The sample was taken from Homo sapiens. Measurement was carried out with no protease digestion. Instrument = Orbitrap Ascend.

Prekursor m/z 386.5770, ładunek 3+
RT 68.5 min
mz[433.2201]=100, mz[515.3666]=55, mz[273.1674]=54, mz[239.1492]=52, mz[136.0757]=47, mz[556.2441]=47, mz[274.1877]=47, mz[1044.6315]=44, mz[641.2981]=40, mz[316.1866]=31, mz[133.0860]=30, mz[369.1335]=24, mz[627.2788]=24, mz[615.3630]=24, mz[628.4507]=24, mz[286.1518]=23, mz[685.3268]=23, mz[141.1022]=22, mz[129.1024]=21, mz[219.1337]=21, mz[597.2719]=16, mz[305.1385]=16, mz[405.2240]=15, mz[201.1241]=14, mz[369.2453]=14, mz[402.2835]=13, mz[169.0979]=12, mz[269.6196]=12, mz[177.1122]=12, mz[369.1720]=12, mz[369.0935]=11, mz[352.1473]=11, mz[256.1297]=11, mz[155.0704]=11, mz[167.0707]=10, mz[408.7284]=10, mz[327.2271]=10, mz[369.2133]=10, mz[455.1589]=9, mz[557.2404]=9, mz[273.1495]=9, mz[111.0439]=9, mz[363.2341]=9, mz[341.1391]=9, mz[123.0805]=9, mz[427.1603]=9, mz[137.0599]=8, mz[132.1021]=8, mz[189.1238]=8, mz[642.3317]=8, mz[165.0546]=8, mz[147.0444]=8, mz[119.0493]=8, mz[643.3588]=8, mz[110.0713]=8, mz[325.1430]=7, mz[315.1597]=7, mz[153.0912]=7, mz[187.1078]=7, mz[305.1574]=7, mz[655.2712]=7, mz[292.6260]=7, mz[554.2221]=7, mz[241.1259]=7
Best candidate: REFPLKVRL
Confidence: high
Mods: none | Calculated monoisotopic mass: 1156.7081 Da | Precursor error: +1.0 ppm | Matched intensity: 22% | Protein match: Ubiquitin domain-containing protein 1 (UBTD1, Q9HAC8) | Measured neutral mass: 1156.709 Da
Assignments: 433.2201 is b(3), 515.3666 is y(4), 615.3630 is a(5), 628.4507 is y(5), 286.1518 is b(2), 405.2240 is a(3), 132.1021 is y(1), 643.3588 is b(5)